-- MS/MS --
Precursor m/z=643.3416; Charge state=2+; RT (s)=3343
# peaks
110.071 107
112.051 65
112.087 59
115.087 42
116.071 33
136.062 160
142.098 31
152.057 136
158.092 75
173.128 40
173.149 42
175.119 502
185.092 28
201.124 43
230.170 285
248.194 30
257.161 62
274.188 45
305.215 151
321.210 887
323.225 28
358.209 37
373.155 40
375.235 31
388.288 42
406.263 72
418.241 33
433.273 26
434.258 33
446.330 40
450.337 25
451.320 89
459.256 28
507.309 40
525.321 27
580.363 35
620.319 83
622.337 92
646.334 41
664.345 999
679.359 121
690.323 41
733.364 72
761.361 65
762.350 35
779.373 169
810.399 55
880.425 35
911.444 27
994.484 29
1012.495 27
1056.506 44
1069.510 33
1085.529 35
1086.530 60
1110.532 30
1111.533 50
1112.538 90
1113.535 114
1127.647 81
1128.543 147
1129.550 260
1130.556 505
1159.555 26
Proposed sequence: (+304.21)-TTN(+0.98)GMTTVR (0.99)
Modified residues: a TMTpro tag on the N-terminus and deamidation on N3 | Monoisotopic mass: 1284.6668 Da | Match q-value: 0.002 | Source protein: Solute carrier family 15 member 2 (SLC15A2, Q16348) | Protein positions: 510-518 | Species: Homo sapiens | Residues whose order the peaks leave open: none
What each peak is: 112.09 is immonium R-NH3; 158.09 is y(1)-NH3; 175.12 is y(1); 257.16 is y(2)-NH3; 274.19 is y(2); 305.22 is whole tag; 358.21 is y(3)-NH3; 375.24 is y(3); 406.26 is b(1); 459.26 is y(4)-NH3; 507.31 is b(2); 622.34 is b(3); 646.33 is y(6)-H2O; 664.35 is y(6); 679.36 is b(4); 761.36 is y(7)-H2O; 762.35 is y(7)-NH3; 779.37 is y(7); 810.40 is b(5); 880.43 is y(8); 911.44 is b(6); 994.48 is b(7)-H2O; 1012.50 is b(7)

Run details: The biological source of the sample is Homo sapiens. The digesting enzyme was trypsin. Peptides were fragmented with HCD and the spectra were recorded on Orbitrap Exploris 480.